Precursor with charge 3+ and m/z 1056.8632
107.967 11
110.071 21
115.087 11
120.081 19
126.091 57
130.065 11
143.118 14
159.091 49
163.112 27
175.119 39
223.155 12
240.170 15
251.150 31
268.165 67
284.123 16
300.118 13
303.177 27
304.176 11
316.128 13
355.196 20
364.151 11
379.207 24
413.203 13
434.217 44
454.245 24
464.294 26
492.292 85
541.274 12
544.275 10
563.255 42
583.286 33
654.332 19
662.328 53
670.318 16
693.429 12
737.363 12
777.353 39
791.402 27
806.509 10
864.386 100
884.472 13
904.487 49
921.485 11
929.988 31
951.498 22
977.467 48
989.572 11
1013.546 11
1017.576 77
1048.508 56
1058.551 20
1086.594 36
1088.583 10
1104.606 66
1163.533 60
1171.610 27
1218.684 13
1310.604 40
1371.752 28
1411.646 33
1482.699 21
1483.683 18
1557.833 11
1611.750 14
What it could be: {"HLAGLPSDLISPK(+42.01)WEATFDALSDVEMQR": "99%"}
Modifications: acetylation on K13
Formula: C141H218N36O45S
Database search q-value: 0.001
Organism: Streptomyces coelicolor
Precursor neutral mass: 3167.568 Da
Order taken from the database: H1-L2, A3-G4, P6-D8, P12-K13
Peak assignments: 110.071 [immonium H] | 120.081 [immonium F] | 126.091 [immonium K(ac)-NH3] | 143.118 [immonium K(ac)] | 159.091 [immonium W] | 175.119 [y1] | 223.155 [a2] | 240.170 [PK(+42.01)-CO internal] | 251.150 [b2] | 268.165 [PK(+42.01) internal] | 300.118 [PSD internal] | 303.177 [y2] | 304.176 [b3-H2O] | 316.128 [WE internal] | 355.196 [SPK(+42.01) internal] | 364.151 [TFD internal] | 379.207 [b4] | 413.203 [LPSD internal] | 434.217 [y3] | 454.245 [PK(+42.01)W internal] | 464.294 [a5] | 492.292 [b5] | 541.274 [SPK(+42.01)W internal] | 563.255 [y4] | 583.286 [PK(+42.01)WE internal] | 662.328 [y5] | 777.353 [y6] | 791.402 [b8] | 864.386 [y7] | 904.487 [b9] | 929.988 [b17++] | 977.467 [y8] | 989.572 [a10] | 1017.576 [b10] | 1048.508 [y9] | 1086.594 [b11-H2O] | 1104.606 [b11] | 1163.533 [y10] | 1310.604 [y11] | 1371.752 [b13] | 1411.646 [y12] | 1482.699 [y13] | 1557.833 [b14]

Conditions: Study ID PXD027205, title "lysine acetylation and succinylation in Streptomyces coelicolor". Sample source (organism): Streptomyces coelicolor. Conditions of this sample: strain: M145; material: mycelium cells; medium: TSB with 50 mM glucose; time: log phase, 2 days. The protease used was trypsin. Fragmentation by HCD; spectra measured on Q Exactive HF-X.